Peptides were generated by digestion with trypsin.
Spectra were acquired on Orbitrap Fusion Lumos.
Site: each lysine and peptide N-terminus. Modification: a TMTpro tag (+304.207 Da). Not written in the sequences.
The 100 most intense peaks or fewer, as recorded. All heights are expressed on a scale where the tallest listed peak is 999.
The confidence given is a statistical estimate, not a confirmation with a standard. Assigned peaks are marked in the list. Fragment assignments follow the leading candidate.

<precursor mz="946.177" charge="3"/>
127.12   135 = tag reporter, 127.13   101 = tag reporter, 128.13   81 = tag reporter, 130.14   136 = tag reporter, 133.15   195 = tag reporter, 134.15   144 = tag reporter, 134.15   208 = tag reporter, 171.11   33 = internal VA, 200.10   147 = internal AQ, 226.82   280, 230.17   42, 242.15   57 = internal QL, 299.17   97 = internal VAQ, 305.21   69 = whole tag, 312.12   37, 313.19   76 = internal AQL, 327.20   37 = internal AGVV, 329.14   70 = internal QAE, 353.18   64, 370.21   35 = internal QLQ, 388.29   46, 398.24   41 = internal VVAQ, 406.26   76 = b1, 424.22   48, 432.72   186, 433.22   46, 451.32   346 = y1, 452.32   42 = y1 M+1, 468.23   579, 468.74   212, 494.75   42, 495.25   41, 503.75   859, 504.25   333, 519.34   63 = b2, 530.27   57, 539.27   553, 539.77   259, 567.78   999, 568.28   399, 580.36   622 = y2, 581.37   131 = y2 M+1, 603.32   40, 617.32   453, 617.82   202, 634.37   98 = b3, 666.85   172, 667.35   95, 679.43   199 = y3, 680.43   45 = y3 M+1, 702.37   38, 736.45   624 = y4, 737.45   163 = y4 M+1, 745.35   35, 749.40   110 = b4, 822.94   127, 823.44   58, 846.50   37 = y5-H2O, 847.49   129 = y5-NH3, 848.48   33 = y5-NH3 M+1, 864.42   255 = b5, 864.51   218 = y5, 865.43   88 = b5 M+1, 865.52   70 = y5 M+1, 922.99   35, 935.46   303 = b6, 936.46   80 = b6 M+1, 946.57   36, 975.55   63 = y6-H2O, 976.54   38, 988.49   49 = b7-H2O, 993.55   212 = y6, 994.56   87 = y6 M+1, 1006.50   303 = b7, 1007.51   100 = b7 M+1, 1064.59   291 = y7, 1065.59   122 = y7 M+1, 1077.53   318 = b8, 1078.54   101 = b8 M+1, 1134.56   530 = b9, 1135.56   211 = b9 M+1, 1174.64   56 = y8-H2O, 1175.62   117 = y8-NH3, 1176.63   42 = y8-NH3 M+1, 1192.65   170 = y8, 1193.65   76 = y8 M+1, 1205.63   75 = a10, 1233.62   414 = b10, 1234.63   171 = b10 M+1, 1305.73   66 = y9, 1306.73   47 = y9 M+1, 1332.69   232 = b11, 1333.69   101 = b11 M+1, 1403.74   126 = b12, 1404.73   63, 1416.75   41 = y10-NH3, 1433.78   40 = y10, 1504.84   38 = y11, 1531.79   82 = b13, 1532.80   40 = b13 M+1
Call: TLDDDAAAGVVAQLQAEQGVEK
How sure: 0.99
Other contenders: none in contention
Cleavages seen: 21 of 21
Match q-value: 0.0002